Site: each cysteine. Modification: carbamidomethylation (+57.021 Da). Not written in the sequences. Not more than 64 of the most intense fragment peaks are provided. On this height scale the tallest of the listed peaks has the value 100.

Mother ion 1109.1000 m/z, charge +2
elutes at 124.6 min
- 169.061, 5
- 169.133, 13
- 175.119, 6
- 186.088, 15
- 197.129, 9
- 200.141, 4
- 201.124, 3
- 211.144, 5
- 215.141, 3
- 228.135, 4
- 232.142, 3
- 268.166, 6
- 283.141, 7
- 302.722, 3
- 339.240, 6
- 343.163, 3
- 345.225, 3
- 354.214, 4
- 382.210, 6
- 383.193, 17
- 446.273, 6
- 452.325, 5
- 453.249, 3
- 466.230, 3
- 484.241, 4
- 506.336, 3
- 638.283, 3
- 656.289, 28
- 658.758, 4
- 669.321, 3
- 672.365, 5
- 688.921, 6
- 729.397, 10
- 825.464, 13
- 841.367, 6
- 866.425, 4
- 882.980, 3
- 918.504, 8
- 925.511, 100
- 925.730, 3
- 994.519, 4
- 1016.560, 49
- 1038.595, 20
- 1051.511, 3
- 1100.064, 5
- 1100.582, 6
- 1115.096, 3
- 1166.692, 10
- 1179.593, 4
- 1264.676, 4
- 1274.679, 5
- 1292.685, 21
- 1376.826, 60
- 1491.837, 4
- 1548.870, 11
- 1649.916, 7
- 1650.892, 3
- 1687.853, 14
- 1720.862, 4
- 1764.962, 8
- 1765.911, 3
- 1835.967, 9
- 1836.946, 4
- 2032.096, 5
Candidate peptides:
#1 GQPVADTGDPIKIPVGPETLGR	99%
Modified residues: none | Formula: C97H161N27O32 | Bonds covered: 17 of 21 | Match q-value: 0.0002 | Protein match: ATP synthase subunit beta, mitochondrial (atp-2, P46561) | Location: 131-152 | Neutral mass: 2216.185 Da
Marked peaks: b2-17 169.061; internal PV-28 169.133; y1 175.119; b2 186.088; internal PV 197.129; internal PI 211.144; internal TL 215.141; y2 232.142; internal PVA 268.166; b3 283.141; internal PIK 339.240; y3 345.225; a4 354.214; b4 382.210; internal PVAD 383.193; y4 446.273; internal PIKI 452.325; b5 453.249; internal PVADT 484.241; b7 669.321; y6 672.365; y13^2+ 688.921; y7 729.397; y16^2+ 825.464; b9 841.367; y17^2+ 882.980; y18^2+ 918.504; y9 925.511; y20^2+ 1016.560; y10 1038.595; b11 1051.511; parent-17^2+ 1100.582; y11 1166.692; b12 1179.593; b13-18 1274.679; b13 1292.685; y13 1376.826; y14 1491.837; y15 1548.870; y16 1649.916; y17 1764.962; y18 1835.967; y20 2032.096

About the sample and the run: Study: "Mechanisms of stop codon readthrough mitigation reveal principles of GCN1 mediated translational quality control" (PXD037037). Species listed for the study: Caenorhabditis elegans and Homo sapiens. Cleaved with trypsin. Which instrument and fragmentation? Q Exactive HF and HCD.